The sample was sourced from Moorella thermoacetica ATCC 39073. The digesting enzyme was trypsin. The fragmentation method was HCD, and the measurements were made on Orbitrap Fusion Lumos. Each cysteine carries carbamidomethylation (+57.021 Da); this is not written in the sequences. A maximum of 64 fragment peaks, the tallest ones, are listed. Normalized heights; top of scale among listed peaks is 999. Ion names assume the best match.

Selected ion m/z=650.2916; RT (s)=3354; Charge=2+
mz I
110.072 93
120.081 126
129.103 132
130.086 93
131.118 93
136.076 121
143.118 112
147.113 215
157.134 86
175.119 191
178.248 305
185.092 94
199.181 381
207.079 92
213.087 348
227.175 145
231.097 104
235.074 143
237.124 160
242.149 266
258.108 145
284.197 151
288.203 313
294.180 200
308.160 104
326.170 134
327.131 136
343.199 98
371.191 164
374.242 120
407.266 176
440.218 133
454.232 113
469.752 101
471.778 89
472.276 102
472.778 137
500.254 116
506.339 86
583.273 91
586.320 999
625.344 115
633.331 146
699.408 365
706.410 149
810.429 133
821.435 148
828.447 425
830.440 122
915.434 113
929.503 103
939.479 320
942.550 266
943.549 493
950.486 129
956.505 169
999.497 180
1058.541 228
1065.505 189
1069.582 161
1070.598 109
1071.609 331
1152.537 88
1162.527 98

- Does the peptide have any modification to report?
  Yes. To be listed: oxidation on M1.

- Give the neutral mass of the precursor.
  Result 1298.569 Da; calc: (m/z − 1.00728) × 2.

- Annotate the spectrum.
  120.081 immonium F | 129.103 y1-H2O | 130.086 y1-NH3 | 147.113 y1 | 207.079 a2 | 235.074 b2 | 294.180 y2 | 407.266 y3 | 506.339 y4 | 706.410 y6 | 821.435 y7 | 950.486 y8 | 1065.505 y9 | 1152.537 y10

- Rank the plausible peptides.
  1) M[Oxidation]SDEDAEVLFK [99%]

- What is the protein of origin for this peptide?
  Sulfonate/nitrate transport system ATP-binding protein (Moth_0414, Q2RLE4), residues 111 to 121; it is shared, with other genes numbering 1.

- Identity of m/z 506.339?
  It is y4 at m/z 506.339: the last 4 residues (VLFK), charge 1+.

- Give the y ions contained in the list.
  y1, y2, y3, y4, y6, y7, y8, y9 and y10.